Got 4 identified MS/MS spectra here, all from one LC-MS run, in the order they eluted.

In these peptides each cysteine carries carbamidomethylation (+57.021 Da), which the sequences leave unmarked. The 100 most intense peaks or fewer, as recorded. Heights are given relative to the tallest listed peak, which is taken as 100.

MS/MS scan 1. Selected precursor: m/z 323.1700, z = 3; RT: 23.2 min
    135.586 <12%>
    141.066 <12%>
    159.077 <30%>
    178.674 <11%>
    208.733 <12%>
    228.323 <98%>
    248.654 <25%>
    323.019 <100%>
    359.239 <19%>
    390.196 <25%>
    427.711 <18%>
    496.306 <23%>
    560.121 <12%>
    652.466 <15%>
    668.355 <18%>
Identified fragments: 359.239 y3 +AIR, 496.306 y4 +H, 248.654 y4^2, 668.355 y6 +GD, 427.711 y8^2 +GE, 390.196 y7-H2O^2
Peptide candidates:
1) IGEGDHAIR (confidence 0.99)

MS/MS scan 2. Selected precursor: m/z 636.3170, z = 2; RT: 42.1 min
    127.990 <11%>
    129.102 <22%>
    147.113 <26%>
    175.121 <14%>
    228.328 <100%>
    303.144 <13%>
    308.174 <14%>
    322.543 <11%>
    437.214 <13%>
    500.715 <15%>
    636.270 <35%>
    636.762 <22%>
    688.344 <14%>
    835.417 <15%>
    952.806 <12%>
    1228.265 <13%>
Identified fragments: 147.113 y1 +K, 688.344 y6, 835.417 y7 +F, 308.174 b3 +GLH, 437.214 b4 +E, 129.102 y1-H2O
Peptide candidates:
1) GLHEFPVSEEK (confidence 0.90)

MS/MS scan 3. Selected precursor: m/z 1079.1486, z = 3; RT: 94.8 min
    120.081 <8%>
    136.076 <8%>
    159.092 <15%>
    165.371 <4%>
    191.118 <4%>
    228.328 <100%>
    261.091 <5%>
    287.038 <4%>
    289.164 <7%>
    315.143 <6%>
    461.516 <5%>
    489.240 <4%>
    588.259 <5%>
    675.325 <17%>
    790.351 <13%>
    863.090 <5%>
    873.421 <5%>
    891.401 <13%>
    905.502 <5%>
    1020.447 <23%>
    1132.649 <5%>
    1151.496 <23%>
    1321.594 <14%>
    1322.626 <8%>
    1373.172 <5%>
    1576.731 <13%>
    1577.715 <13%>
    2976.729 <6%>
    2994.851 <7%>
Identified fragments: 289.164 y2 +NR, 489.240 y4 +AE, 675.325 y5 +W, 891.401 y7 +TD, 1020.447 y8 +E, 1151.496 y9 +M, 1321.594 y11 +GL, 1576.731 y14 +PSA, 790.351 b7, 191.118 a2, 261.091 internal ME, 120.081 immonium F, 136.076 immonium Y, 159.092 immonium W
Peptide candidates:
1) AFWQEAGFTIYSEEPSAGLMETDWAENR (confidence 0.90)

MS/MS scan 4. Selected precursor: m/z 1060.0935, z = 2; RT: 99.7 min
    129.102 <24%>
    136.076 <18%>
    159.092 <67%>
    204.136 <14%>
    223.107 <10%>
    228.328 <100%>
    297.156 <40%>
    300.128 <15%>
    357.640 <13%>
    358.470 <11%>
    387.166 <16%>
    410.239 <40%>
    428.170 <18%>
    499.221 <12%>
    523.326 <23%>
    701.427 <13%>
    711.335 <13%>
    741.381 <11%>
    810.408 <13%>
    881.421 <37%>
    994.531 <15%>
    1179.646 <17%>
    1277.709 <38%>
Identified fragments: 204.136 y2 +GK, 711.335 y6, 881.421 y8 +GI, 994.531 y9 +L, 1277.709 y12 +VAI, 129.102 y1-H2O, 297.156 internal PAQ, 410.239 internal PAQL, 523.326 internal PAQLI, 136.076 immonium Y
Peptide candidates:
1) YGVPAQLIVAILGIETNYGK (confidence 0.90)

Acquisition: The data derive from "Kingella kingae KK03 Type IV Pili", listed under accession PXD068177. The sample derives from Kingella kingae PYKK081. Proteomic identification of proteins in purified type IV pili from wild-type Kingella kingae strain KK03, used to find the minor pilins that make up the pilus. A single pilus preparation was analysed; the rest of the study used genetics, adherence, motility and transformation assays. Pili sheared from plate-grown bacteria, ultracentrifuged and ammonium sulfate precipitated; PreOmics iST in-solution LysC/trypsin digestion; nano UPLC on Orbitrap Exploris 480, data-dependent acquisition; MaxQuant search. The protease here was trypsin. Analysis was carried out on Orbitrap Exploris 480.